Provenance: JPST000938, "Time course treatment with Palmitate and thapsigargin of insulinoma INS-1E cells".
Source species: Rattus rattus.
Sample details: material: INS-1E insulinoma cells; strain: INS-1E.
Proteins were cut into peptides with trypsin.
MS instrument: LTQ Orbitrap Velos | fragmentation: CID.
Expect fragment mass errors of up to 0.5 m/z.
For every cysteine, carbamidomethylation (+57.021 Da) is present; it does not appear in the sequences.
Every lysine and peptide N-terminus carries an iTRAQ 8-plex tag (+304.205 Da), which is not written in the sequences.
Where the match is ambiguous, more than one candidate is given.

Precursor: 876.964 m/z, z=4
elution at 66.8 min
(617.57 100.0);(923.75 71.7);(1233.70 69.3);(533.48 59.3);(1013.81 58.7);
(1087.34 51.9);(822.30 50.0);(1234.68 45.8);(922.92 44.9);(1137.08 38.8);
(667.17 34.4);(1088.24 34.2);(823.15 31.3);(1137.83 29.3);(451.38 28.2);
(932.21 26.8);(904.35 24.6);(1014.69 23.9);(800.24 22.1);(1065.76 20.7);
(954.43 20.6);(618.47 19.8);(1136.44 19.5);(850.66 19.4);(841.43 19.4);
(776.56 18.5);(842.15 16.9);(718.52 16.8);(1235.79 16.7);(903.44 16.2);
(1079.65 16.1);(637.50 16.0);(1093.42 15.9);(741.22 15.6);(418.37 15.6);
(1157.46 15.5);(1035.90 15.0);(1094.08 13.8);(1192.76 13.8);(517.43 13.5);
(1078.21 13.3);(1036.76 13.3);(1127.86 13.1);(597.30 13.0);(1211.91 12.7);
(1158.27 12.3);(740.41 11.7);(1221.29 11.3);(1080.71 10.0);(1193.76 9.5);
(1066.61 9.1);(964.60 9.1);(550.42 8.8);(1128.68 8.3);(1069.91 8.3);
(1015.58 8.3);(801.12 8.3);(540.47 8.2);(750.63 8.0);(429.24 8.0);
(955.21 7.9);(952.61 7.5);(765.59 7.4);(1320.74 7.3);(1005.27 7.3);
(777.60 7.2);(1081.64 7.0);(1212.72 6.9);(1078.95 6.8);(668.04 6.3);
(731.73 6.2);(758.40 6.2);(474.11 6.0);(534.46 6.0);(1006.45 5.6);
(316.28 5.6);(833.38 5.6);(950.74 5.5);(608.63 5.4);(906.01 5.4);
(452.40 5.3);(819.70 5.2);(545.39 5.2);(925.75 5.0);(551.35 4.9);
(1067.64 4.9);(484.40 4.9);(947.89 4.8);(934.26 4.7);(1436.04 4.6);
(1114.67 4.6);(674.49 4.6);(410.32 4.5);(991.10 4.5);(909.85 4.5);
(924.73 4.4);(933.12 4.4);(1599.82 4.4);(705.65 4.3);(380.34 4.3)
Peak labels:
- y1, 451.38
- y2, 550.42
- y3, 637.50
- y4, 750.63
- y6, 1065.76
- y8, 1233.70
- y8^2, 617.57
- y9^2, 667.17
- y10^2, 740.41
- y11^2, 822.30
- y12^2, 903.44
- y13^2, 954.43
- y14^2, 1035.90
- y15^2, 1093.42
- y16^2, 1157.46
- b1, 418.37
- b2, 517.43
- b4, 705.65
- b5, 776.56
- b7, 964.60
- b8, 1079.65
- b9, 1192.76
- b10, 1320.74
- b12^2, 800.24
- b13^2, 850.66
- b14^2, 932.21
- b15^2, 1013.81
- b16^2, 1087.34
- y5-H2O, 950.74
- b13-H2O^2, 841.43
- b14-H2O^2, 922.92
- b16-H2O^2, 1078.21
- b17-H2O^2, 1127.86
- b19-H2O^2, 1211.91
- y6^2 or y2-NH3, 533.48
- b17^2 or y7, 1136.44
- y1+i, 452.40
- b5+i, 777.60
- y6+i, 1066.61
- b8+i, 1080.71
- b9+i, 1193.76
- y8+i, 1234.68
Best candidate: IVTSASTDLQDYTYYFVPAPW[+31.9898]LSVK
Conf.: 85%
Modifications: dioxidation on W21
Molecular formula: C150[13C]14H246N34[15N]2O48
Precursor neutral mass: 3503.827 Da
Residues whose order the peaks leave open: T3-S4, S6-T7, P18-A19, P20-W21